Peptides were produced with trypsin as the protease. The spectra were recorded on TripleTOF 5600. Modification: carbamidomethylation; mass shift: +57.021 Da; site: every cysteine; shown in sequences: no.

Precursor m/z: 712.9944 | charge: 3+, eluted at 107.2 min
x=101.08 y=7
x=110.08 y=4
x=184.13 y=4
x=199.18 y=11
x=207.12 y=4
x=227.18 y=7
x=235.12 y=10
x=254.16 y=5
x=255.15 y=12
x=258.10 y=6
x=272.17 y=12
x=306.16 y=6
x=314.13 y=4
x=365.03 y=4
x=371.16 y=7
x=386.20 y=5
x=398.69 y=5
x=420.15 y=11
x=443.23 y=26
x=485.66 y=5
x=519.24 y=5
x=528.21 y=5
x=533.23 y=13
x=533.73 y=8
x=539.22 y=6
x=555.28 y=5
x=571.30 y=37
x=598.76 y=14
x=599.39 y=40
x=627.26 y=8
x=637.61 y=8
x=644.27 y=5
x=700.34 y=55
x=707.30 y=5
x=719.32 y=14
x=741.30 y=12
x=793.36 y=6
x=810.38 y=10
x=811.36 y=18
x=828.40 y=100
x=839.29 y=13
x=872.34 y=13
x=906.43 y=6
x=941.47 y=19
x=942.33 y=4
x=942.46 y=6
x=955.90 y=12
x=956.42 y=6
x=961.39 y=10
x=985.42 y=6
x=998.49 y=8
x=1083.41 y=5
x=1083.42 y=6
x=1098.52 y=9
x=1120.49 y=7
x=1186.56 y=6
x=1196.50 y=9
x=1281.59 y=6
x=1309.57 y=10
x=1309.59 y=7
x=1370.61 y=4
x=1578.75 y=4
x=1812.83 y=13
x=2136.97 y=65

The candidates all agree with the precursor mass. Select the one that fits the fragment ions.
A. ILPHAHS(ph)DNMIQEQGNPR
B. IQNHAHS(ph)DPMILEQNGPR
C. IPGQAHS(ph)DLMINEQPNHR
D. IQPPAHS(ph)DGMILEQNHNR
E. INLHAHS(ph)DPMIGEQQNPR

(A)

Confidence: 99%
Explained peaks: a2 at 199.18 | b2 at 227.18 | int(PH) at 235.12 | y2-H2O at 254.16 | y2-NH3 at 255.15 | y2 at 272.17 | y4 at 443.23 | b9++ at 533.23 | y5 at 571.30 | b10++ at 598.76 | y6 at 700.34 | b12++ at 719.32 | y7-H2O at 810.38 | y7-NH3 at 811.36 | y7 at 828.40 | y8 at 941.47 | y16++ at 955.90 | b10-H3PO4 at 1098.52 | y10 at 1186.56 | b10 at 1196.50 | b11 at 1309.57 | y12-H3PO4 at 1370.61 | y16-H3PO4 at 1812.83 | p at 2136.97